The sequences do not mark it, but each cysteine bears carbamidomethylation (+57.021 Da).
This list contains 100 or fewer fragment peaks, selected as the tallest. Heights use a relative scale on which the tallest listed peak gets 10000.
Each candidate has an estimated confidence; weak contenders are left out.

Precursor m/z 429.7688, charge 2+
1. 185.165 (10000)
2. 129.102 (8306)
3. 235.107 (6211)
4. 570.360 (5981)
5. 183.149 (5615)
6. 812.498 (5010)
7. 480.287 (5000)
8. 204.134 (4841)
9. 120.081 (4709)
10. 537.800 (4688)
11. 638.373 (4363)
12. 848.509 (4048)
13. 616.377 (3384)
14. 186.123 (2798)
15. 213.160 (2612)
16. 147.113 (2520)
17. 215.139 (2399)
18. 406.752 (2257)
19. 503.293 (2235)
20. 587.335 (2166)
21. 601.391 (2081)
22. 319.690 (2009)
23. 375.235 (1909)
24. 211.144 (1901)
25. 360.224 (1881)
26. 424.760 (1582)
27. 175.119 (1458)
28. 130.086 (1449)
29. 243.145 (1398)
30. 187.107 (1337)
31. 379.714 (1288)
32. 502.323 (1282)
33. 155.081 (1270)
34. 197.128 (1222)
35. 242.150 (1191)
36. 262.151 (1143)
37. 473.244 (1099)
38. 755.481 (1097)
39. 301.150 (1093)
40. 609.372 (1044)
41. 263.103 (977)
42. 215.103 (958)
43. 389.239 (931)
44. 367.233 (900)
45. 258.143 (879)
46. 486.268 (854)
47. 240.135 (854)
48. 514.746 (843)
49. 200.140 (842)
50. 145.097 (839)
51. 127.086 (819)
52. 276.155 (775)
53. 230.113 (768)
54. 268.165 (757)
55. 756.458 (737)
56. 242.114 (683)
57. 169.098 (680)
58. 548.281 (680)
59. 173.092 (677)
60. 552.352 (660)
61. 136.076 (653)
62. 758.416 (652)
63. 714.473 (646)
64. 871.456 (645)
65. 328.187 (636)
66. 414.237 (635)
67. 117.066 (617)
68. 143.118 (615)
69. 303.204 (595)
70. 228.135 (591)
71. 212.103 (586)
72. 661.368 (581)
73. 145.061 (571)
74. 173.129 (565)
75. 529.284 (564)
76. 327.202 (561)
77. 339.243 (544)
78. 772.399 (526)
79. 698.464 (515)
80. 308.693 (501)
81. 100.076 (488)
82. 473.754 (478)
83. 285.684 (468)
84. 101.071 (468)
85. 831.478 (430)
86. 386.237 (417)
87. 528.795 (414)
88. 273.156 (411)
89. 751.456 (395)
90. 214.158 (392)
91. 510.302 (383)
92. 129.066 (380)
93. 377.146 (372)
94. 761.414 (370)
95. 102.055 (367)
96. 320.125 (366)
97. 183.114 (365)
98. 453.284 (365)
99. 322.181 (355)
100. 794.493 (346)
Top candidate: GSIVIIEK (moderate) / GSIVLIEK (very weak)
Neutral mass: 857.523 Da
Interpreted peaks (best match):
ion	m/z
y1	147.11
y2	276.16
y3	389.24
y4	502.32
y5	601.39
y6	714.47
b2	145.06
b3	258.14
y1-H2O	129.10
y1-NH3	130.09
b3-H2O	240.14
a2	117.07
immonium E	102.06
Likely co-fragmented peptide: ATGAIVSGPIPLPTHKR, charge 4, m/z 429.50; its peaks: b2 173.09, y1 175.12, b3 230.11, b4 301.15, b5 414.24, y5 638.37, y6 751.46, y7 848.51

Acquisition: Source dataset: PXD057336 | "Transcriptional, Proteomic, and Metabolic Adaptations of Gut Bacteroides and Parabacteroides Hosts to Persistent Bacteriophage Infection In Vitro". Digestion of the proteins employed trypsin. The instrument in this experiment was Orbitrap Exploris 480; ions were fragmented by HCD.